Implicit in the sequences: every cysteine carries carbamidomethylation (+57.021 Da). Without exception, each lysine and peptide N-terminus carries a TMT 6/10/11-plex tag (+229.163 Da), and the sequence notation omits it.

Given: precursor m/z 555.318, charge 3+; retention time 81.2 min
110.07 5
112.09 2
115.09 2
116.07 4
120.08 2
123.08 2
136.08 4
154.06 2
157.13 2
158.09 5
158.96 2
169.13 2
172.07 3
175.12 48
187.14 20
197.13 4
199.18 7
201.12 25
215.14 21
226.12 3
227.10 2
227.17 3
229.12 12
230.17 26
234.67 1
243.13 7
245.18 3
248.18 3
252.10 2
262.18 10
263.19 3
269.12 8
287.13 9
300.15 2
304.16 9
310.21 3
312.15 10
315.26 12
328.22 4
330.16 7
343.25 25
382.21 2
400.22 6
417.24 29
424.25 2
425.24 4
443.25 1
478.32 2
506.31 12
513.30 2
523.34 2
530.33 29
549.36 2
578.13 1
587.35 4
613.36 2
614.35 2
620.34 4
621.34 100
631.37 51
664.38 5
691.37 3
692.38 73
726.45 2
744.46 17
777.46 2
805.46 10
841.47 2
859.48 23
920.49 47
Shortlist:
#1 IYDALDITLIER 0.99
Monoisotopic mass: 1662.9395 Da
Protein match: Arginine--tRNA ligase, cytoplasmic (Rars1, Q9D0I9)
Protein's organism: Mus musculus
Precursor neutral mass: 1662.932 Da
Order taken from the database: none
Identified fragments: imm. R-NH3 at 112.09, imm. Y at 136.08, y1-NH3 at 158.09, y1 at 175.12, internal IT-CO at 187.14, internal IT-H2O at 197.13, internal LI-CO at 199.18, internal LD-CO at 201.12, internal IT at 215.14, internal LI at 227.17, internal LD at 229.12, intact tag at 230.17, internal IE at 243.13, y2-NH3 at 287.13, internal DAL at 300.15, y2 at 304.16, internal ITL-H2O at 310.21, internal DIT-H2O at 312.15, a1 at 315.26, internal ITL at 328.22, internal DIT at 330.16, b1 at 343.25, y3-NH3 at 400.22, y3 at 417.24, internal LDIT at 443.25, a2 at 478.32, b2 at 506.31, y4-NH3 at 513.30, y4 at 530.33, y5-H2O at 613.36, y5-NH3 at 614.35, b3 at 621.34, y5 at 631.37, a4 at 664.38, b4 at 692.38, y6-H2O at 726.45, y6 at 744.46, a5 at 777.46, b5 at 805.46, y7-H2O at 841.47, y7 at 859.48, b6 at 920.49

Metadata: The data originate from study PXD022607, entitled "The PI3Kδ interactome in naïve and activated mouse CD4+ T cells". Organism(s): Mus musculus. Recorded for this sample: material: CD4+ T cell blasts; extract: streptavidin affinity purification; mixed: p110δ-AviTag vs control pull-down, unstimulated vs TCR-stimulated. Proteins were subjected to digestion with trypsin. Which instrument and fragmentation? Q Exactive Plus and HCD.